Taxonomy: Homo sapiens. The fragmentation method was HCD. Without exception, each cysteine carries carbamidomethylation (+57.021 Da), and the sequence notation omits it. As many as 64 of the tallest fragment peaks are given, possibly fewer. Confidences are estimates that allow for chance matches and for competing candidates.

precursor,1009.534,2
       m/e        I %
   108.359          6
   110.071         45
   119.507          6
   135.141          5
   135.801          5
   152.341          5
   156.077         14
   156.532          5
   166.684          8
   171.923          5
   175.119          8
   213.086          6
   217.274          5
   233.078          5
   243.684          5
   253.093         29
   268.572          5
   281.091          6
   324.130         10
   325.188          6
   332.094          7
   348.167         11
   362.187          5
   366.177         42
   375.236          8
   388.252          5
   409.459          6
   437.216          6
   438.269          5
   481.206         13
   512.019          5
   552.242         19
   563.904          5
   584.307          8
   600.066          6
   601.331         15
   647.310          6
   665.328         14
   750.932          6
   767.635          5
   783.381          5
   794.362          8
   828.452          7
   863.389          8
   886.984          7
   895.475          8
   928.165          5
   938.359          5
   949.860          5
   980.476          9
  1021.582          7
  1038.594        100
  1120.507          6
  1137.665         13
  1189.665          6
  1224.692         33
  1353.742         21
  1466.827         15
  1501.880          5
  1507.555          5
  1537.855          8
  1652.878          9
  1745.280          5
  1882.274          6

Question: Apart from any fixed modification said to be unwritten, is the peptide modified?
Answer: Yes: deamidation on N4.

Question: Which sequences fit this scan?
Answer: LDHN[Deamidated]ALESVPLNLPESLR (prob. 99%)

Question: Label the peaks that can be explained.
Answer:
175.119: y1
375.236: y3
601.331: y5
828.452: y7
1038.594: y9
1137.665: y10
1224.692: y11
1353.742: y12
1466.827: y13
1537.855: y14
1652.878: y15
895.475: y16++
366.177: b3
481.206: b4
552.242: b5
665.328: b6
794.362: b7
980.476: b9
584.307: y5-NH3
1021.582: y9-NH3
348.167: b3-H2O
647.310: b6-H2O
863.389: b8-H2O
253.093: DH internal
324.130: HN[Deamidated]A internal
325.188: PLN internal
437.216: HN[Deamidated]AL internal
438.269: PLNL internal
110.071: imm(H)

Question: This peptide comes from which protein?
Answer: Mimecan (OGN, P20774), residues 220 to 237.